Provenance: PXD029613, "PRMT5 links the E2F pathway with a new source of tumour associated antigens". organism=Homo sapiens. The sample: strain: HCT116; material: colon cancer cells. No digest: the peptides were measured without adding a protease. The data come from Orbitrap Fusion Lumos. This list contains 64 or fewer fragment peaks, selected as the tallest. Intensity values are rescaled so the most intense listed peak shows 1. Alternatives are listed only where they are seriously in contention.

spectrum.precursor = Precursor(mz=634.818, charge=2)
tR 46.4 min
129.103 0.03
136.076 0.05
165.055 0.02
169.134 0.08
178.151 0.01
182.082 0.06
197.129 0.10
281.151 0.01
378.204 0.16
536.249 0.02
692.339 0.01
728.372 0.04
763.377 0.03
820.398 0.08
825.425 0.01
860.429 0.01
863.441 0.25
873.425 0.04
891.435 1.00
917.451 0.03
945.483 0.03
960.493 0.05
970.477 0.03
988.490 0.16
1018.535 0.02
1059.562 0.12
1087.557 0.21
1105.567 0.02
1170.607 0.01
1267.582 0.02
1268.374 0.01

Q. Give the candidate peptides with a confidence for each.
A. YSERVGAGAPVY (0.99)

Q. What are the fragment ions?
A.
  136.08 imm. Y
  169.13 int. PV-CO
  182.08 y1
  197.13 int. PV
  281.15 y2
  378.20 y3
  536.25 b4
  692.34 b6
  763.38 b7
  820.40 b8
  863.44 a9
  873.43 b9-H2O
  891.44 b9
  960.49 a10
  970.48 b10-H2O
  988.49 b10
  1018.54 y10
  1059.56 a11
  1087.56 b11
  1105.57 y11

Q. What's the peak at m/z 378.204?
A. Peak m/z 378.204 -> y3: the last 3 residues (PVY), charge 1+.

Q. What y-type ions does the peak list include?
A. y1, y2, y3, y10 and y11.